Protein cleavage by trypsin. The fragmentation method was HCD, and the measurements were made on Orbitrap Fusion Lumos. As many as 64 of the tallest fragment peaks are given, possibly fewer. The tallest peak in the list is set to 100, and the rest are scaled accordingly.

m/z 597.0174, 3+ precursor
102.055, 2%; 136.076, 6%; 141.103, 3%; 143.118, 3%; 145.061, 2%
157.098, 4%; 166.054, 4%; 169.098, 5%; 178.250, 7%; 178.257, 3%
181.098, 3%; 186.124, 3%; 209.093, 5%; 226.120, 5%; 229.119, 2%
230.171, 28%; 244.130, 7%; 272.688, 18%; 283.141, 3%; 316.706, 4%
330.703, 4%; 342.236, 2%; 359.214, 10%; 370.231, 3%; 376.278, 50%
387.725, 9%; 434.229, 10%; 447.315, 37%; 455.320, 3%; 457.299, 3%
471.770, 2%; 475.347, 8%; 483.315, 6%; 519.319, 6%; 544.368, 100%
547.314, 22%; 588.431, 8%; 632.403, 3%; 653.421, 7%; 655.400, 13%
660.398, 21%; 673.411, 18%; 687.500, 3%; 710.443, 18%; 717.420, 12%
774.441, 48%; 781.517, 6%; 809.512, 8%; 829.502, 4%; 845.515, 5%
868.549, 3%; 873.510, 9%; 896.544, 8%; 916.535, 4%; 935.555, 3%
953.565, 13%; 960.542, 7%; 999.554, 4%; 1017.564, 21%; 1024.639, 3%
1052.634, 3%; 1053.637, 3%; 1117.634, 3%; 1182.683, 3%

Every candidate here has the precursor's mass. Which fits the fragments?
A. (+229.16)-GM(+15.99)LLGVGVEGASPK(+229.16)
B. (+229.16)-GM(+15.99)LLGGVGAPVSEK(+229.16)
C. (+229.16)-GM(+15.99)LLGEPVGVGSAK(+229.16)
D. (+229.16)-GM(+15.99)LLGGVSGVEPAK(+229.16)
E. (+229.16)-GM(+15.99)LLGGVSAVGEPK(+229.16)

(+229.16)-GM(+15.99)LLGGVSGVEPAK(+229.16), candidate D.

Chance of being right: 99%
Fragment matches: 102.06 -> E immonium, 141.10 -> internal PA-CO, 145.06 -> internal SG, 157.10 -> internal GV, 169.10 -> internal PA, 226.12 -> internal GVS-H2O, 229.12 -> internal VE, 230.17 -> whole tag, 244.13 -> internal GVS, 272.69 -> y3^2+, 370.23 -> b2-CH4SO, 376.28 -> y1, 434.23 -> b2, 447.32 -> y2, 483.32 -> b3-CH4SO, 519.32 -> a3, 544.37 -> y3, 547.31 -> b3, 632.40 -> a4, 653.42 -> b5-CH4SO, 655.40 -> y4-H2O, 660.40 -> b4, 673.41 -> y4, 710.44 -> b6-CH4SO, 717.42 -> b5, 774.44 -> b6, 809.51 -> b7-CH4SO, 829.50 -> y6, 845.52 -> a7, 873.51 -> b7, 896.54 -> b8-CH4SO, 916.54 -> y7, 953.57 -> b9-CH4SO, 960.54 -> b8, 999.55 -> b9-H2O, 1017.56 -> b9, 1052.63 -> b10-CH4SO, 1053.64 -> b10-CH4SO 13C